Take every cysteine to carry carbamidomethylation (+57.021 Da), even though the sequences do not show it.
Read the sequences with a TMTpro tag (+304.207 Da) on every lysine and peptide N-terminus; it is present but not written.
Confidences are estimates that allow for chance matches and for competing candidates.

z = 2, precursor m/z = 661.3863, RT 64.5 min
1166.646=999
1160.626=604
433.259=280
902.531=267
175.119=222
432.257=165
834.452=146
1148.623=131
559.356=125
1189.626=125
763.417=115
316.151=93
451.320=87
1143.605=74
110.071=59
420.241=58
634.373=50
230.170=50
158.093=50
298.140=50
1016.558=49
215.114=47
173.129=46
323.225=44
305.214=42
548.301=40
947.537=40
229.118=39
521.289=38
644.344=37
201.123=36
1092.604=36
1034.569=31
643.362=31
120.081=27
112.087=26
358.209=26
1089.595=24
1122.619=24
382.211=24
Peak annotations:
175.119 y1
559.356 y5
902.531 y8
420.241 b1
521.289 b2
634.373 b3
763.417 b4
834.452 b5
947.537 b6
1034.569 b7
158.093 y1-NH3
358.209 y3-NH3
1016.558 b7-H2O
112.087 imm R-NH3
305.214 intact tag
Assignment: DTIEALSLR, 0.99
Modifications: only the fixed ones
Elemental formula: C51[13C]7H101N13[15N]2O19
Mass error: +0.5 ppm
Intensity explained: 29%
Backbone bonds with an ion: 8 of 8
Protein match: Threonine synthase-like 2 (Thnsl2, Q5M7T9)
Precursor neutral mass: 1320.758 Da

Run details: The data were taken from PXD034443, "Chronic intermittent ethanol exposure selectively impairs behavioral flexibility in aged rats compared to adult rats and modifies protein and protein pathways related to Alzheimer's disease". In terms of species, the sample is from Rattus norvegicus. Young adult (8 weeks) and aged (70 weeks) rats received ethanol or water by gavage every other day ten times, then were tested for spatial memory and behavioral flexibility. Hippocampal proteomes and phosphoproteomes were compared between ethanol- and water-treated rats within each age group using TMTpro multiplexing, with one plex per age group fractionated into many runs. Sample details: material: hippocampus; time: young adult (8 weeks old at start); tmt mix: ethanol gavage and water gavage rats; fraction: 22. Protease for the digest: trypsin. Acquired on Q Exactive HF.